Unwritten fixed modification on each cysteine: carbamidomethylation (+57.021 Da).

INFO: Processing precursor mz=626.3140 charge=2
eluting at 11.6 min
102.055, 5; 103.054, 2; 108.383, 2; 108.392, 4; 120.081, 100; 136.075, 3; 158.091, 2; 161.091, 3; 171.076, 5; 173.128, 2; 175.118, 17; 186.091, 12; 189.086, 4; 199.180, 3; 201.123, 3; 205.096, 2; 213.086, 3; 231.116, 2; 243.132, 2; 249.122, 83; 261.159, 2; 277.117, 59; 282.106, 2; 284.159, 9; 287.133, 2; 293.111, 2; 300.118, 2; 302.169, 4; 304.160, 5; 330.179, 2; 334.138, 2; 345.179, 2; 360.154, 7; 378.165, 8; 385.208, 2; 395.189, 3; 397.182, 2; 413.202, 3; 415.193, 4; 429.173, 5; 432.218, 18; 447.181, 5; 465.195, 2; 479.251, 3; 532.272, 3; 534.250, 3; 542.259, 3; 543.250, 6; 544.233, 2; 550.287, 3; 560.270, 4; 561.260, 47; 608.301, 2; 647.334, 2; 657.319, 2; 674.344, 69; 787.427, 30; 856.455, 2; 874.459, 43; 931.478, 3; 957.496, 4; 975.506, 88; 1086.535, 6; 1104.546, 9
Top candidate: FETSLIEQER (confident)
Molecular formula: C54H86N14O20 | Calculated mass: 1250.6143 Da | Bond coverage: 9 of 9 | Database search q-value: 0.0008 | Protein: Mitochondrial-processing peptidase subunit beta (mppB, Q4W6B5) | Location: 144-153 | Taxon: Dictyostelium discoideum | Neutral mass: 1250.613 Da
Matched peaks: 102.055 [immonium E] | 120.081 [immonium F] | 158.091 [y1-NH3] | 161.091 [int TS-CO] | 171.076 [int TS-H2O] | 173.128 [int SL-CO] | 175.118 [y1] | 189.086 [int TS] | 201.123 [int SL] | 243.132 [int IE] | 249.122 [a2] | 277.117 [b2] | 284.159 [int TSL-H2O] | 287.133 [y2-NH3] | 302.169 [int TSL] | 304.160 [y2] | 360.154 [b3-H2O] | 378.165 [b3] | 385.208 [y6-H2O²⁺] | 415.193 [y3-NH3] | 432.218 [y3] | 447.181 [b4-H2O] | 465.195 [b4] | 479.251 [y8-H2O²⁺] | 543.250 [y4-H2O] | 544.233 [y4-NH3] | 560.270 [b5-H2O] | 561.260 [y4] | 657.319 [y5-NH3] | 674.344 [y5] | 787.427 [y6] | 856.455 [y7-H2O] | 874.459 [y7] | 957.496 [y8-H2O] | 975.506 [y8] | 1086.535 [y9-H2O] | 1104.546 [y9]

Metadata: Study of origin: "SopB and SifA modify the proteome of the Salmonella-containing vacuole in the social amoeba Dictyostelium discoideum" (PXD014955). Species in the dataset: Dictyostelium discoideum and Salmonella enterica subsp. enterica serovar Typhimurium str. 14028S. Vacuole-enriched fractions run on NuPAGE 4-12% gel, each lane cut into 10 slices, reduced, alkylated, in-gel trypsin digestion, C18 desalting; nano-LC (EASY-nLC 1000, 15 cm C18, 30 min gradient) on Q Exactive Plus, DDA top-10 HCD. Sample details: fraction: gel slice 5. Protein cleavage by trypsin. MS2 fragmentation method: HCD.